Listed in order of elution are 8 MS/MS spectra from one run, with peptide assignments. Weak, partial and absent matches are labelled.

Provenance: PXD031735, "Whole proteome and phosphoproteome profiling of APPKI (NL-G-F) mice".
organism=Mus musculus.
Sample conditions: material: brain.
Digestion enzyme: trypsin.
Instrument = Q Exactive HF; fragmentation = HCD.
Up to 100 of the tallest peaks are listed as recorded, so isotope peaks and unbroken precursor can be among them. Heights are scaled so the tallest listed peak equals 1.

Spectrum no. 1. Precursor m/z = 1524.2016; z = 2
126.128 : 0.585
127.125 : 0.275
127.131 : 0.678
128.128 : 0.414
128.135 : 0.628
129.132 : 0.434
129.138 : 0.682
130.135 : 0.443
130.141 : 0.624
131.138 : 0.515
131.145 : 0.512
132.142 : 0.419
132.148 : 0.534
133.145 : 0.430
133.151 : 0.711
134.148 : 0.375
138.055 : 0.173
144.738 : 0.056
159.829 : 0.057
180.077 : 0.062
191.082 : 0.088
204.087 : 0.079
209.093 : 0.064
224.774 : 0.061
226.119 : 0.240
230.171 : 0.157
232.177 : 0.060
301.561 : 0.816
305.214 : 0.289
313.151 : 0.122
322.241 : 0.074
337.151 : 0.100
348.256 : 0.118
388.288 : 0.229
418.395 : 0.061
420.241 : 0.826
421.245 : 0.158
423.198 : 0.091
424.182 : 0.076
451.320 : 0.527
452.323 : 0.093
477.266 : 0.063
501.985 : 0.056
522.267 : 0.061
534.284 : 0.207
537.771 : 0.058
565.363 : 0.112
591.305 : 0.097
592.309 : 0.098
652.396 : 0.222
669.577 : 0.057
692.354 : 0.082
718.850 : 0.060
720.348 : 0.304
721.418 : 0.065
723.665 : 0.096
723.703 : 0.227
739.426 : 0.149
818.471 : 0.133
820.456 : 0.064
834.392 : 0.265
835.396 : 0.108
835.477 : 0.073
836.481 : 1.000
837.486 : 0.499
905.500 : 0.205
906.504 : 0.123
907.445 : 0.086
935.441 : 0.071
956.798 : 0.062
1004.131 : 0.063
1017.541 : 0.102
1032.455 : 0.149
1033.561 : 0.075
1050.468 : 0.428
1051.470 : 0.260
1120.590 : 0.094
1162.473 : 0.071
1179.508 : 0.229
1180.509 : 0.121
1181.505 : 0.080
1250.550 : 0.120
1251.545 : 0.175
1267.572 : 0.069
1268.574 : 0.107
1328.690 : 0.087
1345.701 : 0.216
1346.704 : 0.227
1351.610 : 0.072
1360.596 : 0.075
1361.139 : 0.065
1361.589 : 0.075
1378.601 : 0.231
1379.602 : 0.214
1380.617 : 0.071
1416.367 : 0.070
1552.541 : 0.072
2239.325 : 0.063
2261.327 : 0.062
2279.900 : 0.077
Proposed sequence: [+304.2071]-DGGGENTDEAQPQPQSQS[+79.9663]PSSNK[+304.2071] via the M+1 peak
Estimated probability: 99%
Measured neutral mass: 3046.389 Da (M+1 peak)
Ion assignments:
126.128 → tag reporter
127.125 → tag reporter
127.131 → tag reporter
128.128 → tag reporter
128.135 → tag reporter
129.132 → tag reporter
129.138 → tag reporter
130.135 → tag reporter
130.141 → tag reporter
131.138 → tag reporter
131.145 → tag reporter
132.142 → tag reporter
132.148 → tag reporter
133.145 → tag reporter
133.151 → tag reporter
134.148 → tag reporter
226.119 → internal QP
305.214 → whole tag
313.151 → internal PQS
420.241 → b1
421.245 → b1 iso1
451.320 → y1
452.323 → y1 iso1
477.266 → b2
534.284 → b3
565.363 → y2
591.305 → b4
592.309 → b4 iso1
652.396 → y3
692.354 → a5
720.348 → b5
721.418 → y4-H2O
739.426 → y4
818.471 → y5-H2O
834.392 → b6
835.396 → b6 iso1
836.481 → y5
837.486 → y5 iso1
905.500 → y6-H3PO4
906.504 → y6-H3PO4 iso1
907.445 → a7
935.441 → b7
1032.455 → b8-H2O
1033.561 → y7-H3PO4
1050.468 → b8
1051.470 → b8 iso1
1120.590 → y8-H3PO4
1162.473 → b9-NH3
1179.508 → b9
1180.509 → b9 iso1
1181.505 → b9 iso2
1250.550 → b10
1251.545 → b10 iso1
1345.701 → y10-H3PO4
1346.704 → y10-H3PO4 iso1
1360.596 → b11-H2O
1361.589 → b11-NH3
1378.601 → b11
1379.602 → b11 iso1
1380.617 → b11 iso2

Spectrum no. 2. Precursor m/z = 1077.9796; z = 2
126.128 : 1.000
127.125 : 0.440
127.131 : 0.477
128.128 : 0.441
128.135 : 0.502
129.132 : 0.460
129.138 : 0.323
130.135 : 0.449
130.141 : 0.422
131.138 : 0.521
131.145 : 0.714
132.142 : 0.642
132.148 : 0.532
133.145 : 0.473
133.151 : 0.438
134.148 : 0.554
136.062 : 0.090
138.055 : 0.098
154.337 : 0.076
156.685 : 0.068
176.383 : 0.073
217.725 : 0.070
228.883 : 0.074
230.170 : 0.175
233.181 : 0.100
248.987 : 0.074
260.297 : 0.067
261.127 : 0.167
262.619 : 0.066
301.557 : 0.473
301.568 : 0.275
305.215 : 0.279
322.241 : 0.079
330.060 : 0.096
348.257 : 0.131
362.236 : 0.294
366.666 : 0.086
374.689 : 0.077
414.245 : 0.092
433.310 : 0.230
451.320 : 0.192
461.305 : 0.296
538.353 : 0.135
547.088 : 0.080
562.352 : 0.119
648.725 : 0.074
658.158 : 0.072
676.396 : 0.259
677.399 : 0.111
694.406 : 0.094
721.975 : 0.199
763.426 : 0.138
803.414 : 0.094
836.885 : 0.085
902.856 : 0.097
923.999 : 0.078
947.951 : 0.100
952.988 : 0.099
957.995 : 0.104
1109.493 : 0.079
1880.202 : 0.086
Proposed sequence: [+304.2071]-GVTSNTSDS[+79.9663]ESS[+79.9663]SK[+304.2071] via the M+1 peak
Estimated probability: 15%
Runners-up: [+304.2071]-GVTSNT[+79.9663]SDSESS[+79.9663]SK[+304.2071] via the M+1 peak, 15%; [+304.2071]-GVTSNTS[+79.9663]DSESS[+79.9663]SK[+304.2071] via the M+1 peak, 10%; [+304.2071]-GVTSNTSDS[+79.9663]ES[+79.9663]SSK[+304.2071] via the M+1 peak, 10%
The doubt is over which residue is modified.
Measured neutral mass: 2153.945 Da (M+1 peak)
Ion assignments for the leading candidate:
126.128 → tag reporter
127.125 → tag reporter
127.131 → tag reporter
128.128 → tag reporter
128.135 → tag reporter
129.132 → tag reporter
129.138 → tag reporter
130.135 → tag reporter
130.141 → tag reporter
131.138 → tag reporter
131.145 → tag reporter
132.142 → tag reporter
132.148 → tag reporter
133.145 → tag reporter
133.151 → tag reporter
134.148 → tag reporter
305.215 → whole tag
362.236 → b1
433.310 → a2
451.320 → y1
461.305 → b2
538.353 → y2
562.352 → b3
694.406 → y4-H3PO4
763.426 → b5

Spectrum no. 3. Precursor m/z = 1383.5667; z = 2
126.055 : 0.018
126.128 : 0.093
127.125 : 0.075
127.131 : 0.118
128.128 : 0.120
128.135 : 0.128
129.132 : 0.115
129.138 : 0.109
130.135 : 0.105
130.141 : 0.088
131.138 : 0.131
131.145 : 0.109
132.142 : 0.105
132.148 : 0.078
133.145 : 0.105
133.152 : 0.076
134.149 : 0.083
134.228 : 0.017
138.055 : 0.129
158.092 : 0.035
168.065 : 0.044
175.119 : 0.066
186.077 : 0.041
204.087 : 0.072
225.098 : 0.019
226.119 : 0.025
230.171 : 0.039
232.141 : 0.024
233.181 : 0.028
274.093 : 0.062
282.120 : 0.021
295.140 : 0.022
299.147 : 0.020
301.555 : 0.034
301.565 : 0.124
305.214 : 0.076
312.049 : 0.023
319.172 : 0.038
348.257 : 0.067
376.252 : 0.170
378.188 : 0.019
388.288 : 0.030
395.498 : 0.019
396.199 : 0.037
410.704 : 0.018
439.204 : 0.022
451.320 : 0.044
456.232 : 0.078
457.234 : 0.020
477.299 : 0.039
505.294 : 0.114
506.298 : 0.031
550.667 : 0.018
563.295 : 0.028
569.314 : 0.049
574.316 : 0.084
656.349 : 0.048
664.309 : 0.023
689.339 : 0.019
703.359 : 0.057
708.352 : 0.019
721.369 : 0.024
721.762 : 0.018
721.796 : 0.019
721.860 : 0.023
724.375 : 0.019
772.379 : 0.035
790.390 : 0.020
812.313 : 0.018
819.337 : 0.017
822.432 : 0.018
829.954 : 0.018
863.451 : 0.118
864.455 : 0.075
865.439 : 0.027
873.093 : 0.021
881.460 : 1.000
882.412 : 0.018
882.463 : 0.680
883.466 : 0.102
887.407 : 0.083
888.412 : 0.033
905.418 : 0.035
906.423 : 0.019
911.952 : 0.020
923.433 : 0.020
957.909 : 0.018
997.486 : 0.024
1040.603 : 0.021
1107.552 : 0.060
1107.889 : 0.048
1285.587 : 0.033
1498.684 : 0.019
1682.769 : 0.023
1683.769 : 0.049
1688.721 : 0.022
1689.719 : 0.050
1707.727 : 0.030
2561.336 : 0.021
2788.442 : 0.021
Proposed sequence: [+304.2071]-AESES[+79.9663]DGQAEET[+79.9663]ADPQSLHSGR via the M+1 peak
Estimated probability: 85%
Runners-up: [+304.2071]-AES[+79.9663]ESDGQAEET[+79.9663]ADPQSLHSGR via the M+1 peak, 15%
The doubt is over which residue is modified.
Measured neutral mass: 2765.119 Da (M+1 peak)
Ion assignments for the leading candidate:
126.128 → tag reporter
127.125 → tag reporter
127.131 → tag reporter
128.128 → tag reporter
128.135 → tag reporter
129.132 → tag reporter
129.138 → tag reporter
130.135 → tag reporter
130.141 → tag reporter
131.138 → tag reporter
131.145 → tag reporter
132.142 → tag reporter
132.148 → tag reporter
133.145 → tag reporter
133.152 → tag reporter
134.149 → tag reporter
158.092 → y1-NH3
175.119 → y1
225.098 → internal HS
226.119 → internal PQ
232.141 → y2
282.120 → internal HSG
305.214 → whole tag
319.172 → y3
348.257 → a1
376.252 → b1
439.204 → y4-NH3
456.232 → y4
457.234 → y4 iso1
477.299 → a2
505.294 → b2
506.298 → b2 iso1
563.295 → internal PQSLH
569.314 → y5
574.316 → b3-H2O
656.349 → y6
703.359 → b4-H2O
721.369 → b4
790.390 → b5-H3PO4
863.451 → y8-H2O
864.455 → y8-H2O iso1
881.460 → y8
882.463 → y8 iso1
883.466 → y8 iso2
905.418 → b6-H3PO4
906.423 → b6-H3PO4 iso1

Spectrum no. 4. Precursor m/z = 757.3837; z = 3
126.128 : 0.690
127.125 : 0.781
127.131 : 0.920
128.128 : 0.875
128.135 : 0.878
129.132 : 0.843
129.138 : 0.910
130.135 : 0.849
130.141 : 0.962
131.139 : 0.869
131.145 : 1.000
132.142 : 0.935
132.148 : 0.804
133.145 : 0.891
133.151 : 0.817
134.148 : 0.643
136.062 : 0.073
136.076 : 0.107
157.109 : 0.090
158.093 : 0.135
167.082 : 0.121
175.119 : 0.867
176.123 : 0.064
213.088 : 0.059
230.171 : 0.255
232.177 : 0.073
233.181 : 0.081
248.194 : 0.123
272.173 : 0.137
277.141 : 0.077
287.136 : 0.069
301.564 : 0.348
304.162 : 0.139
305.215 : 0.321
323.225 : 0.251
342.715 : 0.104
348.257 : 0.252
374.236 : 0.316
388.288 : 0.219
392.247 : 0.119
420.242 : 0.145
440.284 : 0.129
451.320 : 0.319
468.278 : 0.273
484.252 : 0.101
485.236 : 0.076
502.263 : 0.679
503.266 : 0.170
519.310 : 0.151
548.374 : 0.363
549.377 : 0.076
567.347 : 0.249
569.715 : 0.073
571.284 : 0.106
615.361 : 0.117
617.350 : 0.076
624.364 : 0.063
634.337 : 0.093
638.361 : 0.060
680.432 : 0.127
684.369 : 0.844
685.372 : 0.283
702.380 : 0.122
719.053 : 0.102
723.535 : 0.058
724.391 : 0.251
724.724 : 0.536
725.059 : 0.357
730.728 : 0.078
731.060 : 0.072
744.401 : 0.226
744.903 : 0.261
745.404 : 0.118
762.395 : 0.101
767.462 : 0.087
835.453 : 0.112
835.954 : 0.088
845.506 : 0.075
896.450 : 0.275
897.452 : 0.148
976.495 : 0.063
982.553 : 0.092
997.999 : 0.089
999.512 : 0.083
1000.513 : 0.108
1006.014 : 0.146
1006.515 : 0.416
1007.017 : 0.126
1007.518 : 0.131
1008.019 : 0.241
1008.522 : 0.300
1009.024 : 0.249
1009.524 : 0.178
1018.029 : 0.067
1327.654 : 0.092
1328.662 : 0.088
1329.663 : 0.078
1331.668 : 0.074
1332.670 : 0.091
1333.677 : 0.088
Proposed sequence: [+304.2071]-YVLSSQHRPDIS[+79.9663]PTER via the M+1 peak
Estimated probability: 99%
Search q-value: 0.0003; Measured neutral mass: 2269.129 Da (M+1 peak)
Ion assignments:
126.128 → tag reporter
127.125 → tag reporter
127.131 → tag reporter
128.128 → tag reporter
128.135 → tag reporter
129.132 → tag reporter
129.138 → tag reporter
130.135 → tag reporter
130.141 → tag reporter
131.139 → tag reporter
131.145 → tag reporter
132.142 → tag reporter
132.148 → tag reporter
133.145 → tag reporter
133.151 → tag reporter
134.148 → tag reporter
136.076 → Y immonium
157.109 → y1-H2O
158.093 → y1-NH3
175.119 → y1
176.123 → y1 iso1
287.136 → y2-NH3
304.162 → y2
305.215 → whole tag
440.284 → a1
468.278 → b1
484.252 → y4-H2O
485.236 → y4-NH3
502.263 → y4
503.266 → y4 iso1
567.347 → b2
571.284 → y5-H3PO4
638.361 → b8^2
680.432 → b3
684.369 → y6-H3PO4
685.372 → y6-H3PO4 iso1
724.391 → precursor-H3PO4^3
724.724 → precursor-H3PO4^3 iso1
725.059 → precursor-H3PO4^3 iso2
744.401 → b10^2
744.903 → b10^2 iso1
745.404 → b10^2 iso2
767.462 → b4
835.453 → b12-H3PO4^2
835.954 → b12-H3PO4^2 iso1
896.450 → y8-H3PO4
897.452 → y8-H3PO4 iso1
982.553 → b6

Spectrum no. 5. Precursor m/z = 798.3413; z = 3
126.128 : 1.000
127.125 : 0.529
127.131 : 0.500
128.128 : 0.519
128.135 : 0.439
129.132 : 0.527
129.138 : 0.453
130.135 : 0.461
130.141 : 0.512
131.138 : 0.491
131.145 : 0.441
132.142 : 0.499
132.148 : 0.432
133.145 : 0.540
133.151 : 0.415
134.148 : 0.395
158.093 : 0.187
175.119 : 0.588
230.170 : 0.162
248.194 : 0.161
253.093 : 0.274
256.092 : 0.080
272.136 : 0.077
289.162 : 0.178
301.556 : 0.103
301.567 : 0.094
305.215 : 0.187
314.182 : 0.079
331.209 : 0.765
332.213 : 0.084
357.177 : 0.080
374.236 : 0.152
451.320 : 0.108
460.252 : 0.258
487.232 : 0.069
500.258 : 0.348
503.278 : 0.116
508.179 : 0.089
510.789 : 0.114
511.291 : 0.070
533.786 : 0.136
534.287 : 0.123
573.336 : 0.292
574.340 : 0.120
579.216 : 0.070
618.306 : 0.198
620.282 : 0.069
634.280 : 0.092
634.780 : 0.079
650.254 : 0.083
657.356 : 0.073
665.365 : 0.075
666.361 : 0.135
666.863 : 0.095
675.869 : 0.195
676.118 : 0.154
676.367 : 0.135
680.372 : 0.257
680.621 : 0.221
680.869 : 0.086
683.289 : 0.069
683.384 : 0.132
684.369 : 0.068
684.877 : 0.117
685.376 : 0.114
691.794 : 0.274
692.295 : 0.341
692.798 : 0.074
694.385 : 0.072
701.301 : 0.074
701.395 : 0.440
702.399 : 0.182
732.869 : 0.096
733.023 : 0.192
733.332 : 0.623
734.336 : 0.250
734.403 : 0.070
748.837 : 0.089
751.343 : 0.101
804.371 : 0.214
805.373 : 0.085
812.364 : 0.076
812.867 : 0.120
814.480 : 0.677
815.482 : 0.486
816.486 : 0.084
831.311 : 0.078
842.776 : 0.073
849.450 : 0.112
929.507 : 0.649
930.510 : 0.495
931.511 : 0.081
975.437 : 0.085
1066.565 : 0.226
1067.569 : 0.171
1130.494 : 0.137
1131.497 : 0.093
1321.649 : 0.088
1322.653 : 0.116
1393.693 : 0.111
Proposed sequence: [+304.2071]-S[+79.9663]EDDAAS[+79.9663]GEHDIQIEGVR via the M+1 peak
Estimated probability: 99%
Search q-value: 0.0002; Measured neutral mass: 2392.002 Da (M+1 peak)
Ion assignments:
126.128 → tag reporter
127.125 → tag reporter
127.131 → tag reporter
128.128 → tag reporter
128.135 → tag reporter
129.132 → tag reporter
129.138 → tag reporter
130.135 → tag reporter
130.141 → tag reporter
131.138 → tag reporter
131.145 → tag reporter
132.142 → tag reporter
132.148 → tag reporter
133.145 → tag reporter
133.151 → tag reporter
134.148 → tag reporter
158.093 → y1-NH3
175.119 → y1
253.093 → internal HD
305.215 → whole tag
314.182 → y3-NH3
331.209 → y3
332.213 → y3 iso1
357.177 → internal DIQ
460.252 → y4
503.278 → b2-H3PO4
533.786 → y9^2
534.287 → y9^2 iso1
573.336 → y5
574.340 → y5 iso1
618.306 → b3-H3PO4
683.384 → y6-H2O
684.369 → y6-NH3
685.376 → y6-NH3 iso1
701.395 → y6
702.399 → y6 iso1
733.332 → b4-H3PO4
734.336 → b4-H3PO4 iso1
804.371 → b5-H3PO4
805.373 → b5-H3PO4 iso1
814.480 → y7
815.482 → y7 iso1
816.486 → y7 iso2
831.311 → b4
929.507 → y8
930.510 → y8 iso1
931.511 → y8 iso2
1066.565 → y9
1067.569 → y9 iso1
1321.649 → y12-H3PO4
1322.653 → y12-H3PO4 iso1

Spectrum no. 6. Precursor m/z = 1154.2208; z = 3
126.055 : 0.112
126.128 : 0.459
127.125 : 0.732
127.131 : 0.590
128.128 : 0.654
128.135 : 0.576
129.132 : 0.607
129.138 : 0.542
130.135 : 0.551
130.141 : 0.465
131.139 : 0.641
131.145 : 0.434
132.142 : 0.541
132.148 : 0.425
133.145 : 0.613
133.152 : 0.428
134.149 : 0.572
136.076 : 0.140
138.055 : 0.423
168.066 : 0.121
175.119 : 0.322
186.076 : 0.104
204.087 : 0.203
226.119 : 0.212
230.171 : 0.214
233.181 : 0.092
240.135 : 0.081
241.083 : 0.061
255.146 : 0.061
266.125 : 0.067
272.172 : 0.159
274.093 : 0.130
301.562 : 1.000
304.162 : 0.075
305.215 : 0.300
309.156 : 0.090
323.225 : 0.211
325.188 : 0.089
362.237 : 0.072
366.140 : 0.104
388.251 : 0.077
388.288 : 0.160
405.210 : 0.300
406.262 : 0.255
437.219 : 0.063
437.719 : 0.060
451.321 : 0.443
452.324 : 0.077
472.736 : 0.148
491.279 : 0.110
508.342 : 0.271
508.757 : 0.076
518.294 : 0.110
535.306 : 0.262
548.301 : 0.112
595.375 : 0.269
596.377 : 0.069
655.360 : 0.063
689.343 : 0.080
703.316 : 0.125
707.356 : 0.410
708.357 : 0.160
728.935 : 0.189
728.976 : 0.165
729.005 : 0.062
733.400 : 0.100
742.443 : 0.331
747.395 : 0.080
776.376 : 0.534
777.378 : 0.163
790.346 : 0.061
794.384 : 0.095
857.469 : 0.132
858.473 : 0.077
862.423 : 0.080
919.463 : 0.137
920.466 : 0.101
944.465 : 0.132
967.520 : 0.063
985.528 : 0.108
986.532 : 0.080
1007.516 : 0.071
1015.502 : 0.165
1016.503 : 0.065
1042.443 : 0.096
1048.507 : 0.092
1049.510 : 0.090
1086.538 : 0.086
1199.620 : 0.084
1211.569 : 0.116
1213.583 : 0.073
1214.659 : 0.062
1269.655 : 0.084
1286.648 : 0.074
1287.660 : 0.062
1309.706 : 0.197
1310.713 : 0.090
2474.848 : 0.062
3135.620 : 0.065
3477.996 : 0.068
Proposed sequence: [+304.2071]-TEGDS[+79.9663]PAAALSPQM[+15.9949]HQEPVQQDFSGK[+304.2071] via the M+1 peak
Estimated probability: 98%
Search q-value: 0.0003; Measured neutral mass: 3459.641 Da (M+1 peak)
Ion assignments:
126.128 → tag reporter
127.125 → tag reporter
127.131 → tag reporter
128.128 → tag reporter
128.135 → tag reporter
129.132 → tag reporter
129.138 → tag reporter
130.135 → tag reporter
130.141 → tag reporter
131.139 → tag reporter
131.145 → tag reporter
132.142 → tag reporter
132.148 → tag reporter
133.145 → tag reporter
133.152 → tag reporter
134.149 → tag reporter
240.135 → internal PAA
305.215 → whole tag
325.188 → internal PVQ
406.262 → b1
451.321 → y1
452.324 → y1 iso1
508.342 → y2
535.306 → b2
595.375 → y3
596.377 → y3 iso1
655.360 → y9^2
689.343 → b4-H2O
707.356 → b4
708.357 → b4 iso1
742.443 → y4
776.376 → b5-H3PO4
777.378 → b5-H3PO4 iso1
857.469 → y5
858.473 → y5 iso1
944.465 → b7-H3PO4
967.520 → y6-H2O
985.528 → y6
986.532 → y6 iso1
1015.502 → b8-H3PO4
1016.503 → b8-H3PO4 iso1
1042.443 → b7
1086.538 → b9-H3PO4
1199.620 → b10-H3PO4
1286.648 → b11-H3PO4
1287.660 → b11-H3PO4 iso1
1309.706 → y9
1310.713 → y9 iso1

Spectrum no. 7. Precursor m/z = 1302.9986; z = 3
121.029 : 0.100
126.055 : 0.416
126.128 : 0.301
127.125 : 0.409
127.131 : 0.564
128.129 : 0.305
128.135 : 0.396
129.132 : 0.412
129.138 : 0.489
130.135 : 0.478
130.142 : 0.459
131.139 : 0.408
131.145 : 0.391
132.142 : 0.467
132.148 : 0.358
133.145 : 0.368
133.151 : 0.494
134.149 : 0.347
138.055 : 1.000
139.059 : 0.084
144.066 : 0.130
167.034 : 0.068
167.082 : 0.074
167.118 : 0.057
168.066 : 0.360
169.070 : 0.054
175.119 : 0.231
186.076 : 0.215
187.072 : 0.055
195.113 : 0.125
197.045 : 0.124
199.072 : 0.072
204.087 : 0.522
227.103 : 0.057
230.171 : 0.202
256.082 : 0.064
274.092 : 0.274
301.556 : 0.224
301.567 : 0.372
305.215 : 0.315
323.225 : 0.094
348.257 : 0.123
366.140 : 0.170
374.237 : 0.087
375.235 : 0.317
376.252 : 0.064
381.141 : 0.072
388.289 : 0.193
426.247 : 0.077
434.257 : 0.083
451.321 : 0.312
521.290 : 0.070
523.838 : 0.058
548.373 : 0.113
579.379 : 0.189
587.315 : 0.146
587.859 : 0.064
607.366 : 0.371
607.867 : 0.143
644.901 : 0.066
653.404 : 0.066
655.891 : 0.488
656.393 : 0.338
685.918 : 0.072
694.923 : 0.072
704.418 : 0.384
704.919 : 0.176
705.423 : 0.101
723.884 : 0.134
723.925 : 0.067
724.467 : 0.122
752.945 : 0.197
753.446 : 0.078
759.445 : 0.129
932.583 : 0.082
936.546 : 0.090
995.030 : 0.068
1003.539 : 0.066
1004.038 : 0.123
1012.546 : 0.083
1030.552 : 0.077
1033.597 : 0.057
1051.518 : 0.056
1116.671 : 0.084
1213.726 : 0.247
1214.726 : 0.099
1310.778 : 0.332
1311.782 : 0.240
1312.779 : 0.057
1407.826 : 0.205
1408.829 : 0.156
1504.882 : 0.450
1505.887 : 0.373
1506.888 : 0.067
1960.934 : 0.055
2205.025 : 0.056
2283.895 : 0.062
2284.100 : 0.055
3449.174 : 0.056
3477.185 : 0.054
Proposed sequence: [+304.2071]-S[+79.9663]K[+304.2071]GSLEITES[+79.9663]QSADAEPPPPPK[+304.2071]PDLSR via the M+1 peak
Estimated probability: 25%
Runners-up: [+304.2071]-S[+79.9663]K[+304.2071]GSLEIT[+79.9663]ESQSADAEPPPPPK[+304.2071]PDLSR via the M+1 peak, 25%; [+304.2071]-S[+79.9663]K[+304.2071]GSLEITESQS[+79.9663]ADAEPPPPPK[+304.2071]PDLSR via the M+1 peak, 20%; [+304.2071]-S[+79.9663]K[+304.2071]GS[+79.9663]LEITESQSADAEPPPPPK[+304.2071]PDLSR via the M+1 peak, 10%
The doubt is over which residue is modified.
Measured neutral mass: 3905.974 Da (M+1 peak)
Ion assignments for the leading candidate:
126.128 → tag reporter
127.125 → tag reporter
127.131 → tag reporter
128.129 → tag reporter
128.135 → tag reporter
129.132 → tag reporter
129.138 → tag reporter
130.135 → tag reporter
130.142 → tag reporter
131.139 → tag reporter
131.145 → tag reporter
132.142 → tag reporter
132.148 → tag reporter
133.145 → tag reporter
133.151 → tag reporter
134.149 → tag reporter
175.119 → y1
305.215 → whole tag
375.235 → y3
587.315 → y5
607.366 → y8^2
607.867 → y8^2 iso1
653.404 → b7-H3PO4^2
655.891 → y9^2
656.393 → y9^2 iso1
704.418 → y10^2
704.919 → y10^2 iso1
705.423 → y10^2 iso2
724.467 → internal PPPK[+304.2071]
752.945 → y11^2
753.446 → y11^2 iso1
936.546 → internal PPPK[+304.2071]PD
1030.552 → b4-H2O
1116.671 → y7
1213.726 → y8
1214.726 → y8 iso1
1310.778 → y9
1311.782 → y9 iso1
1312.779 → y9 iso2
1407.826 → y10
1408.829 → y10 iso1
1504.882 → y11
1505.887 → y11 iso1
1506.888 → y11 iso2

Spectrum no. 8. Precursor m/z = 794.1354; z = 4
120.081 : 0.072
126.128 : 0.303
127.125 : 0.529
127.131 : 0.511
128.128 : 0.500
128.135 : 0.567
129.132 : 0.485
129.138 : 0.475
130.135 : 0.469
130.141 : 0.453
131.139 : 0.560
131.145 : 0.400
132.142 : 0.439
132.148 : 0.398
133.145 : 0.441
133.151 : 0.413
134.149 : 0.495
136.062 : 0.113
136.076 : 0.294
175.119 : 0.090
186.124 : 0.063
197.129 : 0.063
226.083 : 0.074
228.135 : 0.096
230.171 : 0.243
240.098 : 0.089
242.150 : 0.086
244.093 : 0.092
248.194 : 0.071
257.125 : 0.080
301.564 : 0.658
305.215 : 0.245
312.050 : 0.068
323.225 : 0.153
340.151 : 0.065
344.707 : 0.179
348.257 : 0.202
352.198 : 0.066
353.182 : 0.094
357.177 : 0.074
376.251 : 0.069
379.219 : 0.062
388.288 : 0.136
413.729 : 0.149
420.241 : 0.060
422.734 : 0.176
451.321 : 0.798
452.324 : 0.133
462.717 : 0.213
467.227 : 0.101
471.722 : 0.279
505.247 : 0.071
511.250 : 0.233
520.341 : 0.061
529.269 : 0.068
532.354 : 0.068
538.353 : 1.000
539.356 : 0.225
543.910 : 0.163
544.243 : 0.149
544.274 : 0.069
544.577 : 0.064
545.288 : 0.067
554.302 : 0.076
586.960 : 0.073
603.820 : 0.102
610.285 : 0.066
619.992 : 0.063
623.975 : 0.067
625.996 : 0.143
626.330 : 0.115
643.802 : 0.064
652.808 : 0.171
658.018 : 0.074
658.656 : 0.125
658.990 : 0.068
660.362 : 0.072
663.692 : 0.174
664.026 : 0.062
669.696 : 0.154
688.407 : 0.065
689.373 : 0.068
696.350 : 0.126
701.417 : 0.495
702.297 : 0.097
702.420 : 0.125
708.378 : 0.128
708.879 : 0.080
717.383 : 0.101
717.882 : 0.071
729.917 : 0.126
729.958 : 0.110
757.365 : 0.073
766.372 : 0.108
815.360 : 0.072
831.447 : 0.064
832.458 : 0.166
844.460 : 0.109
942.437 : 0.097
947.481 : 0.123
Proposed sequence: [+304.2071]-ARSS[+79.9663]SS[+79.9663]PQHLNVQQLQDMYSK[+304.2071] via the M+1 peak
Estimated probability: 60%
Runners-up: [+304.2071]-ARS[+79.9663]SSS[+79.9663]PQHLNVQQLQDMYSK[+304.2071] via the M+1 peak, 20%; [+304.2071]-ARSS[+79.9663]S[+79.9663]SPQHLNVQQLQDMYSK[+304.2071] via the M+1 peak, 10%
The doubt is over which residue is modified.
Measured neutral mass: 3172.512 Da (M+1 peak)
Ion assignments for the leading candidate:
126.128 → tag reporter
127.125 → tag reporter
127.131 → tag reporter
128.128 → tag reporter
128.135 → tag reporter
129.132 → tag reporter
129.138 → tag reporter
130.135 → tag reporter
130.141 → tag reporter
131.139 → tag reporter
131.145 → tag reporter
132.142 → tag reporter
132.148 → tag reporter
133.145 → tag reporter
133.151 → tag reporter
134.149 → tag reporter
136.076 → Y immonium
305.215 → whole tag
344.707 → b4-H3PO4^2
348.257 → a1
357.177 → internal LQD
376.251 → b1
451.321 → y1
452.324 → y1 iso1
471.722 → b6-H3PO4^2
520.341 → y2-H2O
529.269 → y6-H2O^2
532.354 → b2
538.353 → y2
539.356 → y2 iso1
543.910 → b11^3
544.243 → b11^3 iso1
544.577 → b11^3 iso2
652.808 → b9-H3PO4^2
688.407 → b4-H3PO4
689.373 → internal PQHLNV
701.417 → y3
702.420 → y3 iso1
766.372 → b11-H3PO4^2
815.360 → b11^2
832.458 → y4
942.437 → b6-H3PO4
947.481 → y5